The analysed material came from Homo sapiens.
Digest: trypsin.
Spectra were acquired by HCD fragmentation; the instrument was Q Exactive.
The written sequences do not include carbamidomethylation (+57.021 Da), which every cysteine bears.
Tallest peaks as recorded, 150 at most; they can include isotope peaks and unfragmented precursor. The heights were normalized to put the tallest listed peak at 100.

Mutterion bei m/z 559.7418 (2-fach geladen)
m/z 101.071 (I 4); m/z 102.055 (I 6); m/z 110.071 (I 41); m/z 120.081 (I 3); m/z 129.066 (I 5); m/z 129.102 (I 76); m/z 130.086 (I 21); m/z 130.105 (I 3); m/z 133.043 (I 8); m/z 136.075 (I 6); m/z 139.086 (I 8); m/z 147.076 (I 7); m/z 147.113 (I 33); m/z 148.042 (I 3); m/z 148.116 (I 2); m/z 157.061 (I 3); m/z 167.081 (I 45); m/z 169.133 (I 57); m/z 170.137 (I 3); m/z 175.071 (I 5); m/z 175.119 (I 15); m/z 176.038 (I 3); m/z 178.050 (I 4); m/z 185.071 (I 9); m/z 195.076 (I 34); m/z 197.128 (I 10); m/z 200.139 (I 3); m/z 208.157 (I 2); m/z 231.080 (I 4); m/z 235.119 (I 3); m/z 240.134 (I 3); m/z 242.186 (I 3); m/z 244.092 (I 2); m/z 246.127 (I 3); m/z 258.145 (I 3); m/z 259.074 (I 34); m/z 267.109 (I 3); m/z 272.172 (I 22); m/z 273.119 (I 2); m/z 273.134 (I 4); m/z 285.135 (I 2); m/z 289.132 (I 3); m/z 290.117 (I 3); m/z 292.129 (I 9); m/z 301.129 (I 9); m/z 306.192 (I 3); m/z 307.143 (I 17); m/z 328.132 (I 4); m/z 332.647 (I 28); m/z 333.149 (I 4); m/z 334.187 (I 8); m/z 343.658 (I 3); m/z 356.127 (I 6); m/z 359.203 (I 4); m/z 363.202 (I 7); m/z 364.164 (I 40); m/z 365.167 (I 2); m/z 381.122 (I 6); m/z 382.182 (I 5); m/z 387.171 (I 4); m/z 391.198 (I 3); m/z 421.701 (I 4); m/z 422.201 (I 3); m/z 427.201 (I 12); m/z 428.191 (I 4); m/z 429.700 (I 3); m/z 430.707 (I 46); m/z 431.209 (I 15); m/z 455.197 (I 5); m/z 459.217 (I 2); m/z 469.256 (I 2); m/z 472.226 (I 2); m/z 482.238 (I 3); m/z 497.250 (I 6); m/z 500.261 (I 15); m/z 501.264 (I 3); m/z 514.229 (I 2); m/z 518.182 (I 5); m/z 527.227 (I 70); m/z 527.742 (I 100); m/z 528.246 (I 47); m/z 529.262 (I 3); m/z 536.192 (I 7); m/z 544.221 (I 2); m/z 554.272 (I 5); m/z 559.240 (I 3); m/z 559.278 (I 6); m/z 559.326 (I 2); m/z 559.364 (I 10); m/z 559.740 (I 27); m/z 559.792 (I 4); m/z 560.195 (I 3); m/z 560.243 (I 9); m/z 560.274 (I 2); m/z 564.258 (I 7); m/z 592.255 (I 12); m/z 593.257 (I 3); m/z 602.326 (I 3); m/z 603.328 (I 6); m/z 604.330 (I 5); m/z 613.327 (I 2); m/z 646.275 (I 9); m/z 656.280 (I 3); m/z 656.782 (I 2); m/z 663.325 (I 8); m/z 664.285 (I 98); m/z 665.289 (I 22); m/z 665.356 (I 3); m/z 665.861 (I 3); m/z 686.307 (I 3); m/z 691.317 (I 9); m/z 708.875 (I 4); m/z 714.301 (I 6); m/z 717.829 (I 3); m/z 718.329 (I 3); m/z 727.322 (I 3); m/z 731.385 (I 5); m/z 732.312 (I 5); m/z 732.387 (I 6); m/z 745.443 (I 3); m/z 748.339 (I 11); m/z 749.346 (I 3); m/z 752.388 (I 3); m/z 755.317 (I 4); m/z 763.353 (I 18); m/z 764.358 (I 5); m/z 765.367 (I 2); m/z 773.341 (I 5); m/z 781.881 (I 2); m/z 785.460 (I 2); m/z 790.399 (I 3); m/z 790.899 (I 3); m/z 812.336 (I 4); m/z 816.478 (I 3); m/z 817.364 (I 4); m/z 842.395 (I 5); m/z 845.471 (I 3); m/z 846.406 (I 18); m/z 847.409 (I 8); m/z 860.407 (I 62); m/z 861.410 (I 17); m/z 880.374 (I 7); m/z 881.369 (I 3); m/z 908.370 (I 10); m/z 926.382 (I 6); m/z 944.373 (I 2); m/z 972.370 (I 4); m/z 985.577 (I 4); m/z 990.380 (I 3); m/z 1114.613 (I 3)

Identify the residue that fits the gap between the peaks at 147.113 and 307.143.
The distance between the peaks is 160.030, which fits the residue mass of cysteine (C) with carbamidomethylation, 160.031.

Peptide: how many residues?
It has 9 residues.

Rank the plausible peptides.
(pyro)-QM(ox)PVHYGCK
Certainty: near certain

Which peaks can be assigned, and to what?
527.74 precursor-CH4SO(2+), 664.29 y5, 129.10 y1-H2O, 527.23 y4, 860.41 y7, 169.13 internal PV-CO, 528.25 precursor-CH4SO(2+) iso1, 430.71 y7(2+), 110.07 immonium H, 364.16 y3, 195.08 b2-CH4SO, 259.07 b2, 147.11 y1, 332.65 y5(2+), 559.74 precursor(2+), 665.29 y5 iso1, 130.09 y1-NH3, 763.35 y6, 307.14 y2, 861.41 y7 iso1, 431.21 y7(2+) iso1, 427.20 a4, 592.26 b5, 748.34 b7-CH4SO, 908.37 b8-CH4SO, 197.13 internal PV, 292.13 b3-CH4SO, 560.24 precursor(2+) iso1, 301.13 internal HY, 691.32 b6-CH4SO, 133.04 immonium C(cam), 334.19 internal PVH, 564.26 a5, 714.30 internal PVHYGC, 381.12 internal YGC, 136.08 immonium Y, 497.25 internal PVHY, 356.13 b3, 554.27 internal PVHYG, 455.20 b4, 518.18 internal HYGC, 382.18 y6(2+), 764.36 y6 iso1, 333.15 y5(2+) iso1, 273.13 internal HY-CO, 231.08 a2, 812.34 b7, 972.37 b8, 328.13 a3, 101.07 immonium Q, 755.32 b6, 130.11 y1-H2O iso1, 727.32 a6, 290.12 y2-NH3, 391.20 b4-CH4SO, 289.13 y2-H2O, 749.35 b7-CH4SO iso1, 593.26 b5 iso1, 170.14 internal PV-CO iso1, 365.17 y3 iso1, 765.37 y6 iso2, 148.12 y1 iso1, 944.37 a8

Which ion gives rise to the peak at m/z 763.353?
The ion observed at m/z 763.353 is y6. It represents the last 6 residues (VHYGCK), charge 1+.

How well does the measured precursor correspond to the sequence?
Error +0.5 ppm vs. calculated m/z 559.7415.

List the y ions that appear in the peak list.
y1, y2, y3, y4, y5, y6 and y7.

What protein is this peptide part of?
2-oxoisovalerate dehydrogenase subunit alpha, mitochondrial (BCKDHA, P12694), residues 190 to 198.